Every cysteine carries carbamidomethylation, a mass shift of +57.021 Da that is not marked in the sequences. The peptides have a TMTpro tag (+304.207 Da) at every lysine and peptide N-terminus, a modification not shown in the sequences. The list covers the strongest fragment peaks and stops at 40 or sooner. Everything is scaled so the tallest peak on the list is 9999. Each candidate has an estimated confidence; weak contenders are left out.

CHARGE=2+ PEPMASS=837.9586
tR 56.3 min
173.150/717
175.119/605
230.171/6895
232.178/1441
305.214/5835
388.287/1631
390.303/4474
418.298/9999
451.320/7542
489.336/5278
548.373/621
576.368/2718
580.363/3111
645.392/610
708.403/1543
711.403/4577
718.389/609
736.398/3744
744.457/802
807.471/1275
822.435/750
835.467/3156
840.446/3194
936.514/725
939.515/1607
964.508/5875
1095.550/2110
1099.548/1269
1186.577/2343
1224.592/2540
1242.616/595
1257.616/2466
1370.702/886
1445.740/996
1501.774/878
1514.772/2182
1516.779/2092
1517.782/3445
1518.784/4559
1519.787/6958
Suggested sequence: LASCVEMEK (very strong)
Mods: only the fixed ones; Elemental formula: C59[13C]14H125N13[15N]4O22S2; Precursor mass error: +2.9 ppm; Intensity explained: 69%; Backbone bonds with an ion: 8 of 8; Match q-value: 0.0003
Fragment matches:
173.150/717 = unknown
175.119/605 = unknown
230.171/6895 = unknown
232.178/1441 = unknown
305.214/5835 = cleaved tag
388.287/1631 = unknown
390.303/4474 = a1
418.298/9999 = b1
451.320/7542 = y1
489.336/5278 = b2
548.373/621 = a3
576.368/2718 = b3
580.363/3111 = y2
645.392/610 = unknown
708.403/1543 = a4
711.403/4577 = y3
718.389/609 = b4-18
736.398/3744 = b4
744.457/802 = unknown
807.471/1275 = a5
822.435/750 = y4-18
835.467/3156 = b5
840.446/3194 = y4
936.514/725 = a6
939.515/1607 = y5
964.508/5875 = b6
1095.550/2110 = b7
1099.548/1269 = y6
1186.577/2343 = y7
1224.592/2540 = b8
1242.616/595 = unknown
1257.616/2466 = y8
1370.702/886 = unknown
1445.740/996 = unknown
1501.774/878 = unknown
1514.772/2182 = unknown
1516.779/2092 = unknown
1517.782/3445 = unknown
1518.784/4559 = unknown
1519.787/6958 = unknown

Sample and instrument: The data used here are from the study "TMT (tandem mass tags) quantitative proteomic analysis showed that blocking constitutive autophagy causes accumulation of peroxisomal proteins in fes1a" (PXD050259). The specimen is from Arabidopsis thaliana. Proteins were proteolysed with trypsin. Instrument: Q Exactive HF (fragmentation by HCD).